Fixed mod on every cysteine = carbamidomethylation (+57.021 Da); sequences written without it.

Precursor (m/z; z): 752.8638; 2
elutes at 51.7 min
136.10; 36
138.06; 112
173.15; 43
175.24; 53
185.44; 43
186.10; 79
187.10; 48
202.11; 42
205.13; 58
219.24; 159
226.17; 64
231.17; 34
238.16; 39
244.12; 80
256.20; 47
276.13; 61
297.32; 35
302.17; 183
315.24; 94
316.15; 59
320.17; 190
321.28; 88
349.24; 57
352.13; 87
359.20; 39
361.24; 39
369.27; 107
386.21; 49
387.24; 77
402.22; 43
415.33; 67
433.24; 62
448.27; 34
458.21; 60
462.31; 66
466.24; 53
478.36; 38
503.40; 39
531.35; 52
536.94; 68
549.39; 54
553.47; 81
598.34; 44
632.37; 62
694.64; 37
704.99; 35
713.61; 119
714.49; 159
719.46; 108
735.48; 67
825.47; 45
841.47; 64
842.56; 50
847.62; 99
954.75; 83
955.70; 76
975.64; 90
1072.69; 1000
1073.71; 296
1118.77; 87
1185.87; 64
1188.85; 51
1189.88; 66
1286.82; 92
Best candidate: AM(+15.99)TLPQQSSSPWR
Conf.: 0.99
Other candidates: none close
Chemical formula: C64H101N19O21S
Theoretical neutral mass: 1503.7140 Da
Precursor error: -0.6 ppm
Intensity explained: 47%
Backbone bonds with an ion: 9 of 12
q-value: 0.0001
Organism: Deinococcus radiodurans
Order not fixed by the main ion series: A1-M2, S9-P11
Fragment assignments: 175.24: y1, 219.24: b2, 302.17: b3-H2O, 320.17: b3, 361.24: y2, 415.33: b4-H2O, 433.24: b4, 536.94: y9^2+, 632.37: y5, 719.46: y6, 847.62: y7, 975.64: y8, 1072.69: y9, 1073.71: y9 isotope, 1185.87: y10, 1286.82: y11

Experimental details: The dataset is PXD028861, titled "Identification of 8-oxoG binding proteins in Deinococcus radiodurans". Taxon: Deinococcus radiodurans R1 = ATCC 13939 = DSM 20539. Experimental condition: strain: R1 (ATCC 13939); material: whole-cell lysate; genotype: wild type; treatment: 8-oxoG-modified RNA bait; medium: TGY; time: harvested at OD600 0.8; extract: RNA affinity pull-down eluate. Proteolytic enzyme: trypsin. Peptides were fragmented with HCD. MS2 resolution: low (0.5 m/z tolerance).